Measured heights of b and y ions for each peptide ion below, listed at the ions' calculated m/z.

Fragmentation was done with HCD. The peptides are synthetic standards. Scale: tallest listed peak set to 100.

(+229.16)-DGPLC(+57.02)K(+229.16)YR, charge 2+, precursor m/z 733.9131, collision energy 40
175.12 71 y1+
338.18 6 y2+
345.20 55 b1+
402.22 15 b2+
561.82 82 y7++
612.36 11 b4+
646.86 10 b7++
695.44 6 y3+
855.47 7 y4+
1065.61 9 y6+
1122.63 100 y7+

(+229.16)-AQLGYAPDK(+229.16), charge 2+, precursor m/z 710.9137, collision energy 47
301.21 97 b1+
376.28 88 y1+
429.27 100 b2+
491.30 7 y2+
542.35 23 b3+
588.36 44 y3+
599.37 54 b4+
659.39 13 y4+
762.43 21 b5+
822.46 3 y5+
833.47 6 b6+
879.48 5 y6+
992.56 1 y7+

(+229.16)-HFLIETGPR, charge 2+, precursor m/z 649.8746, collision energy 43
175.12 84 y1+
272.17 19 y2+
329.19 24 y3+
367.23 100 b1+
370.74 2 b4++
430.24 79 y4+
435.26 3 b5++
514.30 86 b2+
559.28 9 y5+
627.38 67 b3+
672.37 13 y6+
740.47 17 b4+
785.45 18 y7+
869.51 11 b5+
932.52 24 y8+

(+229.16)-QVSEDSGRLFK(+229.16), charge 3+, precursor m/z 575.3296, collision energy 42
120.08 9 imm F
358.23 54 b1+
376.28 43 y1+
396.77 2 y4++
425.28 3 y5++
457.30 25 b2+
468.80 100 y6++
523.34 49 y2+
526.31 14 y7++
544.33 15 b3+
544.78 10 b8++
590.83 2 y8++
601.32 1 b9++
634.35 8 y9++
636.43 27 y3+
673.37 12 b4+
674.86 2 b10++
683.88 21 y10++
788.40 38 b5+
875.43 4 b6+
932.45 4 b7+
936.58 3 y6+
1267.68 3 y9+
1366.75 2 y10+

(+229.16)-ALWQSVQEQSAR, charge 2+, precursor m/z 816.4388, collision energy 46
175.12 38 y1+
246.16 7 y2+
301.21 100 b1+
333.19 6 y3+
414.29 53 b2+
461.25 11 y4+
590.29 4 y5+
600.37 20 b3+
718.35 2 y6+
728.43 15 b4+
815.46 12 b5+
817.42 2 y7+
904.45 5 y8+
914.53 3 b6+
1032.51 3 y9+

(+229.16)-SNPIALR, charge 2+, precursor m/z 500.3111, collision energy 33
175.12 100 y1+
288.20 5 y2+
317.20 17 b1+
342.21 19 y6++
359.24 7 y3+
431.25 80 b2+
528.30 9 b3+
569.38 27 y5+
641.38 39 b4+
683.42 13 y6+
712.42 75 b5+
825.50 26 b6+

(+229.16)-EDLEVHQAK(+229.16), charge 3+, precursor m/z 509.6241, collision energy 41
356.72 8 y4++
359.21 6 b1+
376.28 26 y1+
447.31 46 y2+
474.24 42 b2+
476.75 1 b6++
575.37 38 y3+
587.32 28 b3+
712.43 6 y4+
716.37 100 b4+
815.43 28 b5+
952.49 1 b6+

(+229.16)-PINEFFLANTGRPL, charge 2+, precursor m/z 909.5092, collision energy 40
229.15 100 y2+
327.22 11 b1+
385.26 6 y3+
440.31 54 b2+
442.28 18 y4+
543.32 15 y5+
554.35 38 b3+
657.37 10 y6+
683.39 84 b4+
728.40 16 y7+
795.44 10 b12++
830.46 89 b5+
841.49 19 y8+
977.53 80 b6+
988.56 17 y9+
1090.61 35 b7+
1135.63 22 y10+
1161.65 19 b8+
1264.67 11 y11+
1275.69 7 b9+
1378.71 20 y12+
1491.80 7 y13+
1589.86 10 b12+

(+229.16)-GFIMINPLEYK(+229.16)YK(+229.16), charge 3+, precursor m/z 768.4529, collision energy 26
287.19 15 b1+
376.28 46 y1+
434.26 30 b2+
448.80 15 y3++
530.33 96 y4++
539.34 56 y2+
547.34 31 b3+
594.86 28 y5++
678.38 43 b4+
699.92 100 y7++
756.94 54 y8++
791.47 37 b5+
813.49 31 y9++
879.01 44 y10++
883.01 70 b11++
896.60 19 y3+
905.51 67 b6+
935.55 43 y11++
964.54 41 b12++
1009.08 13 y12++
1059.66 28 y4+
1115.65 7 b8+
1188.70 24 y5+
1244.69 28 b9+
1398.84 13 y7+

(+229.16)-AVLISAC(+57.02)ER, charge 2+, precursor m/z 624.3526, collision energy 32
175.12 100 y1+
301.21 94 b1+
304.16 13 y2+
400.28 88 b2+
464.19 4 y3+
513.36 94 b3+
535.23 12 y4+
622.26 44 y5+
626.44 73 b4+
713.48 48 b5+
735.35 48 y6+
784.51 40 b6+
848.43 76 y7+
944.54 29 b7+
947.50 72 y8+
1073.59 40 b8+

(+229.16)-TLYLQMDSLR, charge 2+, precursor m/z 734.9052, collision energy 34
175.12 54 y1+
288.20 7 y2+
331.22 38 b1+
375.24 100 y3+
444.30 32 b2+
490.26 4 y4+
607.37 35 b3+
621.30 7 y5+
720.45 28 b4+
749.36 16 y6+
848.51 28 b5+
862.45 18 y7+
979.55 9 b6+
1025.51 25 y8+
1094.58 46 b7+
1138.59 29 y9+
1181.61 15 b8+
1294.69 8 b9+

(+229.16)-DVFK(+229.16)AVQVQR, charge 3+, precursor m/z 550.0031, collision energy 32
175.12 47 y1+
303.18 2 y2+
345.20 19 b1+
402.25 4 y3+
444.27 9 b2+
474.80 21 b4++
510.32 40 b5++
529.34 10 y7++
530.30 8 y4+
559.85 62 b6++
591.33 4 b3+
602.87 17 y8++
623.88 100 b7++
629.37 7 y5+
652.41 51 y9++
673.42 56 b8++
700.41 12 y6+
737.45 64 b9++

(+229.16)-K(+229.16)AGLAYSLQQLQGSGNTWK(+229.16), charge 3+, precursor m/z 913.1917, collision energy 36
294.22 1 b1++
329.74 1 b2++
358.25 3 b3++
376.28 52 y1+
414.79 15 b4++
450.31 39 b5++
531.84 46 b6++
562.36 38 y2+
575.36 98 b7++
587.43 14 b1+
631.90 48 b8++
658.47 6 b2+
663.40 24 y3+
695.93 100 b9++
715.49 6 b3+
759.96 91 b10++
777.45 12 y4+
816.50 20 b11++
828.57 14 b4+
834.47 33 y5+
880.53 12 b12++
899.61 24 b5+
909.04 3 b13++
921.50 25 y6+
952.55 2 b14++
978.52 87 y7+
1038.09 1 b16++
1062.67 22 b6+
1106.58 41 y8+
1149.70 30 b7+
1219.66 27 y9+
1262.79 21 b8+
1347.72 11 y10+
1390.85 20 b9+
1475.78 5 y11+
1518.90 8 b10+
1631.99 2 b11+
1675.90 1 y13+

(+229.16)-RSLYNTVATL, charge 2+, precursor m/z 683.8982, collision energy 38
132.10 9 y1+
233.15 34 y2+
304.19 2 y3+
386.27 3 b1+
432.25 24 b5++
482.77 100 b6++
532.31 79 b7++
567.83 75 b8++
618.35 14 y6+
749.45 4 b4+
863.49 8 b5+
964.54 19 b6+
1063.61 9 b7+
1134.65 9 b8+